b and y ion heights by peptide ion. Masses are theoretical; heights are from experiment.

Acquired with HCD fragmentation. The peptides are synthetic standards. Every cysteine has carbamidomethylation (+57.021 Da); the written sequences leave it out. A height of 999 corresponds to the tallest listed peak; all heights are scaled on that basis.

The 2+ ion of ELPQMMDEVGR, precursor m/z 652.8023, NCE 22
232.140 20 y2
243.134 30 b2
531.739 999 y9²⁺
575.278 30 y5
706.319 40 y6
837.359 40 y7
1062.471 70 y9

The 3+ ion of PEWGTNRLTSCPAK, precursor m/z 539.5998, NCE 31
147.113 130 y1
218.150 20 y2
227.103 320 b2
315.203 160 y3
413.182 30 b3
475.233 20 y4
528.267 20 b9²⁺
562.265 30 y5
571.783 30 b10²⁺
574.298 40 y10²⁺
602.809 300 y11²⁺
651.798 50 b11²⁺
663.313 30 y6
695.848 999 y12²⁺
760.370 480 y13²⁺
776.397 20 y7

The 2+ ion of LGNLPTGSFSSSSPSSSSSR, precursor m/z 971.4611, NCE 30
171.113 80 b2
175.119 30 y1
262.151 30 y2
285.156 999 b3
349.183 40 y3
398.240 110 b4
436.215 60 y4
523.247 40 y5
610.279 40 y6
707.332 420 y7
740.394 20 b8
772.845 420 y16²⁺
794.364 150 y8
829.387 70 y17²⁺
881.396 120 y9
968.428 150 y10
1055.460 300 y11
1202.528 150 y12
1289.560 90 y13
1346.582 180 y14
1447.630 100 y15
1544.682 589 y16

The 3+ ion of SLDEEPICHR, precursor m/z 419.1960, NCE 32
175.119 180 y1
201.123 150 b2
236.608 10 y3²⁺
293.150 20 y4²⁺
312.178 130 y2
316.150 20 b3
341.676 450 y5²⁺
472.209 470 y3
528.232 50 y8²⁺
585.293 210 y4
682.345 999 y5
811.388 130 y6
940.431 10 y7

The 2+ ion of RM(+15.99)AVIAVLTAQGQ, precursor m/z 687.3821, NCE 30
147.076 999 y1
204.098 460 y2
329.689 110 b6²⁺
332.156 280 y3
379.223 310 b7²⁺
403.194 150 y4
435.765 180 b8²⁺
474.249 70 b4
486.289 200 b9²⁺
504.241 120 y5
521.807 30 b10²⁺
587.333 170 b5
614.348 150 b12²⁺
617.325 130 y6
658.370 300 b6
757.439 699 b7
787.431 30 y8
870.523 440 b8
971.571 230 b9
1042.608 270 b10
1170.666 180 b11
1227.688 110 b12

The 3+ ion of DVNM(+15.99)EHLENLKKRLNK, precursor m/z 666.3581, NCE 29
147.113 208 y1
215.103 416 b2
261.156 42 y2
329.146 291 b3
393.769 83 y6²⁺
450.311 83 y7²⁺
476.181 83 b4
507.333 208 y8²⁺
530.341 167 y4
571.854 167 y9²⁺
658.436 416 y5
696.925 625 y11²⁺
742.282 42 b6
761.447 458 y12²⁺
786.531 167 y6
834.964 333 y13²⁺
891.986 999 y14²⁺
899.615 42 y7
1013.658 83 y8
1098.452 83 b9
1142.700 125 y9

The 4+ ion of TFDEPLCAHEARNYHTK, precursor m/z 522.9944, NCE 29
147.113 110 y1
248.160 50 y2
249.123 130 b2
364.150 50 b3
445.236 70 y7²⁺
462.883 10 y11³⁺
509.757 50 y8²⁺
532.928 999 y13³⁺
575.942 30 y14³⁺
578.286 80 y9²⁺
613.805 120 y10²⁺
614.285 160 y15³⁺
662.326 30 y5
693.820 380 y11²⁺
750.362 150 y12²⁺
798.889 679 y13²⁺
863.410 30 y14²⁺
920.923 50 y15²⁺
921.405 30 b15²⁺
1018.506 10 y8

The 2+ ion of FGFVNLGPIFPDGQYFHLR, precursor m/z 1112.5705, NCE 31
175.119 160 y1
205.097 80 b2
288.203 140 y2
352.166 390 b3
425.262 130 y3
451.234 80 b4
565.277 90 b5
566.780 30 y9²⁺
572.330 90 y4
640.315 80 y10²⁺
678.361 210 b6
735.382 170 b7
745.383 30 y12²⁺
773.894 50 y13²⁺
863.452 20 y6
920.474 799 y7
1035.501 180 y8
1132.553 999 y9
1279.622 310 y10
1392.706 40 y11
1489.747 300 b14
1546.780 460 y13
1659.864 40 y14

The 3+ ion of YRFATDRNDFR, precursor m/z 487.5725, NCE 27
175.119 20 y1
320.172 20 b2
322.187 509 y2
354.183 70 y5²⁺
455.730 20 b7²⁺
538.277 20 b4
551.257 20 y4
570.265 999 b9²⁺
571.273 180 y9²⁺
643.799 40 b10²⁺
754.352 60 b6

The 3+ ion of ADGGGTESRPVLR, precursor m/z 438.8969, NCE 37
175.119 599 y1
187.071 280 b2
242.666 20 y4²⁺
244.093 20 b3
288.203 70 y2
320.716 20 y5²⁺
364.232 400 y6²⁺
387.271 30 y3
428.754 80 y7²⁺
479.277 100 y8²⁺
484.324 490 y4
507.788 180 y9²⁺
536.299 220 y10²⁺
564.810 999 y11²⁺
622.323 230 y12²⁺

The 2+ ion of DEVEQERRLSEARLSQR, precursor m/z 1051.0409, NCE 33
175.119 185 y1
390.210 74 y3
503.294 74 y4
608.349 74 y10²⁺
686.400 296 y11²⁺
730.432 148 y6
814.951 222 y13²⁺
886.390 74 b7
929.006 185 y15²⁺
963.985 666 b16²⁺
993.527 999 y16²⁺

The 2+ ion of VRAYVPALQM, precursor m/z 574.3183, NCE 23
150.058 130 y1
278.117 400 y2
343.703 60 b6²⁺
379.221 150 b7²⁺
391.201 80 y3
435.763 539 b8²⁺
490.277 40 b4
499.793 400 b9²⁺
559.291 400 y5
589.346 809 b5
658.359 20 y6
686.398 20 b6
757.436 789 b7
870.520 999 b8
998.578 180 b9

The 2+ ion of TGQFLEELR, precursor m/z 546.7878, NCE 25
159.076 170 b2
175.119 80 y1
287.135 500 b3
288.203 100 y2
330.190 30 y5²⁺
403.724 20 y6²⁺
417.246 210 y3
434.203 190 b4
467.753 200 y7²⁺
496.264 30 y8²⁺
546.288 649 y4
547.287 410 b5
659.372 689 y5
676.330 20 b6
805.373 10 b7
806.441 999 y6
918.457 30 b8
934.499 80 y7
991.521 60 y8

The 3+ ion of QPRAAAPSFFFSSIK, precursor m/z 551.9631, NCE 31
147.113 170 y1
260.197 100 y2
298.169 40 b6²⁺
346.696 60 b7²⁺
347.229 130 y3
364.703 80 y6²⁺
390.212 20 b8²⁺
434.261 370 y4
438.237 20 y7²⁺
463.746 20 b9²⁺
524.294 100 b5
530.279 320 y9²⁺
537.280 40 b10²⁺
581.329 809 y5
595.331 999 b6
636.835 50 y12²⁺
728.398 909 y6
763.412 110 y14²⁺
779.416 350 b8
875.466 500 y7
926.484 210 b9
962.498 559 y8
1059.551 150 y9
1073.553 20 b10